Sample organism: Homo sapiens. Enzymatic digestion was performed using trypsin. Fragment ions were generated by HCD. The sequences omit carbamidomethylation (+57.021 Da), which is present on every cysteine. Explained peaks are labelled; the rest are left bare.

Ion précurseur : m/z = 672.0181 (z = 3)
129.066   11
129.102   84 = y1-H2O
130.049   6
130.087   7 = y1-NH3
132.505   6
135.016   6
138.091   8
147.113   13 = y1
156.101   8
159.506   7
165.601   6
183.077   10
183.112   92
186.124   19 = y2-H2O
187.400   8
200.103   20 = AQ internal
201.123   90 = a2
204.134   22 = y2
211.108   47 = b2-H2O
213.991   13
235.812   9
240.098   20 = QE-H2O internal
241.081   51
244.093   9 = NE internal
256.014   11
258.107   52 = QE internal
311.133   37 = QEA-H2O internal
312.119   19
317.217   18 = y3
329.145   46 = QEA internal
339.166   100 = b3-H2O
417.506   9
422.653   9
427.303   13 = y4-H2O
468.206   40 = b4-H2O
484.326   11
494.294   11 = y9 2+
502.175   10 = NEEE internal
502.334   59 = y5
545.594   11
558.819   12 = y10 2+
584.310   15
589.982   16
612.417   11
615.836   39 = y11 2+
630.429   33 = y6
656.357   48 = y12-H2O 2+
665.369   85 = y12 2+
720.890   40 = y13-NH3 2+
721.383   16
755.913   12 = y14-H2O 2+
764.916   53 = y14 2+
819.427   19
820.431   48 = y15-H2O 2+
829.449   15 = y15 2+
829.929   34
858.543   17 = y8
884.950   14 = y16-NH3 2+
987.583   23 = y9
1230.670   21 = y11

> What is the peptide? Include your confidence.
{"EVQEAQVNEEEVKGKIGK": "high, 95%"}

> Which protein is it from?
Ras association domain-containing protein 8 (RASSF8, Q8NHQ8), residues 280 to 297.

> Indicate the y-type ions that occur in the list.
y1, y2, y3, y5, y6, y8, y9, y10, y11, y12, y14 and y15.

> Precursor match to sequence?
The theoretical m/z is 672.0199, which gives an error of -2.7 ppm.